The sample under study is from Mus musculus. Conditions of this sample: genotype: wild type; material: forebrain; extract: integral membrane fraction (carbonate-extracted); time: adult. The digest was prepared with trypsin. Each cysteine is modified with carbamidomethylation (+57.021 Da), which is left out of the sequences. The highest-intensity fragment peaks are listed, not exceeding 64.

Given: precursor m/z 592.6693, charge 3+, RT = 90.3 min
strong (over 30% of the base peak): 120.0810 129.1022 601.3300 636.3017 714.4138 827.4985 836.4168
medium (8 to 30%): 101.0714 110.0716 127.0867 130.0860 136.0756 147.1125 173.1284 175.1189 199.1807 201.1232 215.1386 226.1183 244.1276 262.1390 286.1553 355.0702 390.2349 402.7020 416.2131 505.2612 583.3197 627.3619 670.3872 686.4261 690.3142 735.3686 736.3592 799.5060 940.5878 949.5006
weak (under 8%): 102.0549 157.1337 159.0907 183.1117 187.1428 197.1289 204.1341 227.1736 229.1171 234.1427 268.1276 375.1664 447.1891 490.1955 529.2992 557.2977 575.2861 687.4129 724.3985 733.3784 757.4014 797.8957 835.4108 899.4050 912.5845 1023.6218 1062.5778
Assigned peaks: {"102.05": "imm(E)", "127.09": "b2-NH3++", "129.10": "y1-H2O", "130.09": "y1-NH3", "147.11": "y1", "173.13": "internal TV-CO", "183.11": "internal TV-H2O", "187.14": "internal TI-CO", "197.13": "internal TI-H2O", "199.18": "internal II-CO", "201.12": "internal TV", "215.14": "internal TI", "227.17": "internal II", "244.13": "y2-H2O", "262.14": "y2", "375.17": "internal MDK", "390.23": "y3", "447.19": "internal TVMD", "490.20": "internal MDKD", "505.26": "y4", "583.32": "b5-H2O", "601.33": "b5", "627.36": "b11-H2O++", "636.30": "y5", "714.41": "b6", "735.37": "y6", "799.51": "a7", "827.50": "b7", "836.42": "y7", "912.58": "a8", "940.59": "b8", "949.50": "y8", "1023.62": "b9-H2O", "1062.58": "y9"}
Putative IDs:
- LRETTIIITVMDKDK (confidence 0.99)
Modified residues: none; Calculated mass: 1774.9863 Da; Error: -0.1 ppm; From protein: Synaptotagmin-7 (Syt7, Q9R0N7); Measured neutral mass: 1774.986 Da; Order not shown by the fragments: L1-T5